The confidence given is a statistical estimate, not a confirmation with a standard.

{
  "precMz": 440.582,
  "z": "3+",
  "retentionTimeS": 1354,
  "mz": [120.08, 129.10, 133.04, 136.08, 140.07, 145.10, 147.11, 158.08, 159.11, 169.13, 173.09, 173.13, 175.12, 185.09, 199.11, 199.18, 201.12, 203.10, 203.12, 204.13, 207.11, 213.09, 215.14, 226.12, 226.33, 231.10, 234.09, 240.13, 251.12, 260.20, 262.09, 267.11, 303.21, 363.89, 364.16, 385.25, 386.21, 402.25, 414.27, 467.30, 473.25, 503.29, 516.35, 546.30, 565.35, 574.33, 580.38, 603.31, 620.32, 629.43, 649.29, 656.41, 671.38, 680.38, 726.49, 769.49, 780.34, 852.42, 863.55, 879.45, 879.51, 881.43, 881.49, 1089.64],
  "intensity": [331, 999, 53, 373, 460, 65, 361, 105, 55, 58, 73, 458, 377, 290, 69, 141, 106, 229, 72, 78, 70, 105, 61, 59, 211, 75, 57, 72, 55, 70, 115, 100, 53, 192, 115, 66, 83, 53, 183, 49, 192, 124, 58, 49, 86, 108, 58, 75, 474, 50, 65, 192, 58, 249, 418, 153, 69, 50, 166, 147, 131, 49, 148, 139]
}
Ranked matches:
1) ETPEHPLKQLK (prob. 99%)
Modifications: none | Molecular formula: C59H98N16O18 | Monoisotopic mass: 1318.7245 Da | Explained intensity: 29% | Source protein: Cell cycle and apoptosis regulator 2 (Ccar2, F1LM55)
Marked peaks:
- y1, 147.11
- y2, 260.20
- y4, 516.35
- y5, 629.43
- y6, 726.49
- y7, 863.55
- y9, 1089.64
- y9^3+, 363.89
- b2, 231.10
- y1-18, 129.10
- b2-18, 213.09
- a2, 203.10

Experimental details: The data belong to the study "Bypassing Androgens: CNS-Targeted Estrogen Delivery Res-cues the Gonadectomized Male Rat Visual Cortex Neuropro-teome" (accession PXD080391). Organism of origin: Rattus norvegicus. enzyme=trypsin. Acquisition instrument: Orbitrap Exploris 480.